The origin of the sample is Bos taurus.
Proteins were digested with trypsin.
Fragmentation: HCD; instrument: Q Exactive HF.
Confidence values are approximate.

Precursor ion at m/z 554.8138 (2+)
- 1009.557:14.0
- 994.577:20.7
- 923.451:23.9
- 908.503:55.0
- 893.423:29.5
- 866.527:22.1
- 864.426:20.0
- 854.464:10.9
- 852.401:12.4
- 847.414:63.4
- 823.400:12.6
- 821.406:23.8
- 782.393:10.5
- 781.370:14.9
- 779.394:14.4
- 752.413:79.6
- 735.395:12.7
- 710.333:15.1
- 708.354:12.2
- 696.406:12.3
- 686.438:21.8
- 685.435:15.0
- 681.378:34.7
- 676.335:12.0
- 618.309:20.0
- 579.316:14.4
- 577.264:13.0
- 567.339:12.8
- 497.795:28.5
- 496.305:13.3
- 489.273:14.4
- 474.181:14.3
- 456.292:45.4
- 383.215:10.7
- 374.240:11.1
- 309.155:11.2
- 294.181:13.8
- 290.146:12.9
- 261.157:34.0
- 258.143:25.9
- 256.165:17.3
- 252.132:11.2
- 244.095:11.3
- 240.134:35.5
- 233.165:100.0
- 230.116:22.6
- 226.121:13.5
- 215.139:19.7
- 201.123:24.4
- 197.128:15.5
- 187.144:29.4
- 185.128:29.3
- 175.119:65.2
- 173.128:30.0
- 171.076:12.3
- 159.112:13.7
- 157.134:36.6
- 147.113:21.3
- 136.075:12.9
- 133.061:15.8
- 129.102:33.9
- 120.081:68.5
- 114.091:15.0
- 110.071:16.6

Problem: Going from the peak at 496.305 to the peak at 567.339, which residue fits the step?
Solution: Gap 71.034: alanine (A), residue mass 71.037.

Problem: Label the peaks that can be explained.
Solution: 110.071 immonium H, 173.128 a2+, 175.119 y1+, 201.123 b2+, 240.134 b3-H2O+, 256.165 internal ALA, 258.143 b3+, 383.215 y3+, 496.305 y4+, 567.339 y5+, 681.378 y6+, 735.395 y7-NH3+, 752.413 y7+, 908.503 y9+, 1009.557 y10+

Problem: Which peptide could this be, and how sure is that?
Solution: VTGVANALAHR (0.99)

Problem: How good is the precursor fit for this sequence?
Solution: The deviation from the calculated m/z of 554.8147 is -1.7 ppm.

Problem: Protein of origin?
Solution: Hemoglobin fetal subunit beta (P02081), residues 133 to 143; number of other genes with the same peptide: 1.